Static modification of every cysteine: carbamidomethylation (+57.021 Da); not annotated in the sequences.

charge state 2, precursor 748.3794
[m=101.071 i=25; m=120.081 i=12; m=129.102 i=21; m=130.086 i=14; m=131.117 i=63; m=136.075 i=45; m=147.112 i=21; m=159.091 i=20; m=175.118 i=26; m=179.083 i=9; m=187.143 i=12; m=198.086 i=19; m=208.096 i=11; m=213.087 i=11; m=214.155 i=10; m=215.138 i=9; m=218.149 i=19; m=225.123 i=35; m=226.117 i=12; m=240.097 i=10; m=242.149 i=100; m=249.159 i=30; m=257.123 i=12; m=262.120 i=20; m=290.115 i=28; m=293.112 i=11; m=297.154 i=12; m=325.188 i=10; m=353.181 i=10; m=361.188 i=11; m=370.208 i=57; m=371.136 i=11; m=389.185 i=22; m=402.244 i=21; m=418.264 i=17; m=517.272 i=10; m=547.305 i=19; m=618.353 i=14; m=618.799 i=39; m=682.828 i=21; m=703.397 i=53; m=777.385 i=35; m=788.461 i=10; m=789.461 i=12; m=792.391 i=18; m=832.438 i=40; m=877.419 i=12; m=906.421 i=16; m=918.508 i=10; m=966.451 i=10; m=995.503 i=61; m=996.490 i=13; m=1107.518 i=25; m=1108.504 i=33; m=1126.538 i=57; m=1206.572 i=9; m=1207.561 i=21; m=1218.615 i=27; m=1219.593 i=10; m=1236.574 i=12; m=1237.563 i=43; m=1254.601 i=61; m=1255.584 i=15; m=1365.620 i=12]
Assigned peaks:
m/z 147.112: y1+
m/z 218.149: y2+
m/z 418.264: y4+
m/z 547.305: y5+
m/z 703.397: y7+
m/z 832.438: y8+
m/z 995.503: y9+
m/z 1126.538: y10+
m/z 1254.601: y11+
m/z 242.149: b2+
m/z 370.208: b3+
m/z 129.102: y1-H2O+
m/z 130.086: y1-NH3+
m/z 1237.563: y11-NH3+
m/z 618.799: y11-H2O++
m/z 1365.620: y12-NH3+
m/z 682.828: y12-H2O++
m/z 225.123: b2-NH3+
m/z 353.181: b3-NH3+
m/z 214.155: a2+
m/z 257.123: internal-QQ
m/z 293.112: internal-YE
m/z 101.071: imm Q
m/z 136.075: imm Y
Interpretation: LQQMYEGVETVAK 99%
Elemental formula: C65H106N16O22S | Theoretical neutral mass: 1494.7388 Da | Mass error: +3.6 ppm | Cleavages seen: 9 of 12 | Protein match: Uncharacterized protein (AXG93_2415s1040, A0A176VWJ9) | Residues: 531-543 | Neutral mass: 1494.744 Da | Order not shown by the fragments: L1-Q2, G7-V8, T10-V11

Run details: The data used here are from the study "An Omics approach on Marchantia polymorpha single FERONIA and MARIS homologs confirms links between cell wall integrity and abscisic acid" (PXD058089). organism=Marchantia polymorpha. Sample conditions: run type: fraction series; material: thallus with rhizoids; pooled conditions: Tak-1, Tak-2, Mpfer-1, Mpmri-1; extract: strong cation exchange fractionation; fraction: SCX fraction 5. Protease used: trypsin. Spectra were acquired by HCD fragmentation; the instrument was Q Exactive Plus.